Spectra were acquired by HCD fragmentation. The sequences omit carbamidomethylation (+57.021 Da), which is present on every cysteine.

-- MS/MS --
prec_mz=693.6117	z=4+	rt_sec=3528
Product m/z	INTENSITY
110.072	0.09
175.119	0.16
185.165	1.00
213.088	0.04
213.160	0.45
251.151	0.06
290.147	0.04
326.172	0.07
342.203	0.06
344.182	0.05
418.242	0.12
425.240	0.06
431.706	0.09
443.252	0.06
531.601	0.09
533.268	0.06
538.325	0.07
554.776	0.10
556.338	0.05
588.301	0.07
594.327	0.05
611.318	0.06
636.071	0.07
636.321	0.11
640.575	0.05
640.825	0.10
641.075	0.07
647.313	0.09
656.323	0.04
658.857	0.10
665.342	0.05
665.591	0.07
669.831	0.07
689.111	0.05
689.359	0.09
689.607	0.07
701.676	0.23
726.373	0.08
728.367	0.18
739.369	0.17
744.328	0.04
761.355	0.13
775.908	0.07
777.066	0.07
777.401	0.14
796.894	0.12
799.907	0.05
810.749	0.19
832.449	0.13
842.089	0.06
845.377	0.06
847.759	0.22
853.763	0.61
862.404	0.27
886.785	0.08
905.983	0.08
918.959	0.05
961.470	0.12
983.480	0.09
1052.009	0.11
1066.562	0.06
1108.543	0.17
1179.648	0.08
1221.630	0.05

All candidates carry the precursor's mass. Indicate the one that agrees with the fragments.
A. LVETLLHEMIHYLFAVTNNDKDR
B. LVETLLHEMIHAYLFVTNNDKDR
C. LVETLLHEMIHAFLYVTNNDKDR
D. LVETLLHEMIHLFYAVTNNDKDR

Which one? B, LVETLLHEMIHAYLFVTNNDKDR.

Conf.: 0.99
Annotated peaks: {"y1": 175.119, "y2": 290.147, "y3": 418.242, "y4": 533.268, "y5": 647.313, "y6": 761.355, "y7": 862.404, "y7 2+": 431.706, "y8": 961.470, "y9": 1108.543, "y9 2+": 554.776, "y10": 1221.630, "y10 2+": 611.318, "y12 2+": 728.367, "y13 2+": 796.894, "y13 3+": 531.601, "y15 2+": 918.959, "y16 2+": 983.480, "y17 2+": 1052.009, "y17 3+": 701.676, "y18 3+": 739.369, "y19 3+": 777.066, "y20 3+": 810.749, "y21 3+": 853.763, "y21 4+": 640.575, "y22 3+": 886.785, "y22 4+": 665.342, "b2": 213.160, "b3": 342.203, "b4": 443.252, "b5": 556.338, "b9": 1066.562, "b10": 1179.648, "b11 2+": 658.857, "b13 2+": 775.908, "b14 2+": 832.449, "b15 2+": 905.983, "y6-NH3": 744.328, "y7-NH3": 845.377, "b4-H2O": 425.240, "b5-H2O": 538.325, "a2": 185.165, "p-H2O 4+": 689.111, "p-NH3 4+": 689.359, "internal LH": 251.151, "internal ETL-H2O": 326.172, "internal ETL": 344.182, "immonium H": 110.072, "y21 4+ 13C": 640.825, "y21 4+ 13C2": 641.075, "y22 4+ 13C": 665.591, "p-NH3 4+ 13C": 689.607, "y19 3+ 13C": 777.401}